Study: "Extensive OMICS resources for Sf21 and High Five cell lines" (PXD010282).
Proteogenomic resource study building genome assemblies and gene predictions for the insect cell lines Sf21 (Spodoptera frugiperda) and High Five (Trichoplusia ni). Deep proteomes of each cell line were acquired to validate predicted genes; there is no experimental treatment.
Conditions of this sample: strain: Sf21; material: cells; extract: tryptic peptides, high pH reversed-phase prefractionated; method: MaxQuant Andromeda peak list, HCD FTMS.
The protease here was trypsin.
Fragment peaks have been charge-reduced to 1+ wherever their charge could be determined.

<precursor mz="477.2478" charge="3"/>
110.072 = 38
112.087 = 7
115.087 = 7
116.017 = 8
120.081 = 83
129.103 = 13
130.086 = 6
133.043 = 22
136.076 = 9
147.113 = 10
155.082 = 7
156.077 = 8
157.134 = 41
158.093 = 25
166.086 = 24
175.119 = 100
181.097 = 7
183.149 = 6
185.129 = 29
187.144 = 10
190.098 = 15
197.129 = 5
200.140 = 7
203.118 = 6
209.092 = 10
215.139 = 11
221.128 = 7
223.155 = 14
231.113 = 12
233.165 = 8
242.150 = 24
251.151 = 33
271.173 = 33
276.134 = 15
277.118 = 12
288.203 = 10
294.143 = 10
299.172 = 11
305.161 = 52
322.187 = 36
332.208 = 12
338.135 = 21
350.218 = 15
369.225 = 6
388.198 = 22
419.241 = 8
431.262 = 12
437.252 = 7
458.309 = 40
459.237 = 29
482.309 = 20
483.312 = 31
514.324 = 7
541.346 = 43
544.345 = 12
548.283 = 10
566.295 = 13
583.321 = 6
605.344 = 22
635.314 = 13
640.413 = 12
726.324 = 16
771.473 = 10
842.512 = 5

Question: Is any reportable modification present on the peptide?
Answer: The answer is yes: carbamidomethylation on C6 and oxidation on M8.

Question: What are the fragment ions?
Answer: y1+ 175.12; y2+ 288.20; y4+ 458.31; y5+ 605.34; b2+ 251.15; b3+ 350.22; b4+ 437.25; b5+ 566.30; b6+ 726.32; y1-NH3+ 158.09; y5-CH4SO+ 541.35; y6-CH4SO+ 640.41; b3-H2O+ 332.21; b4-H2O+ 419.24; b5-H2O+ 548.28; a2+ 223.16; imm. H 110.07; imm. R-NH3 112.09; imm. C(cam) 133.04

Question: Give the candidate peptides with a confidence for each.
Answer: HLVSEC(cam)VM(ox)GLLR (prob. 99%)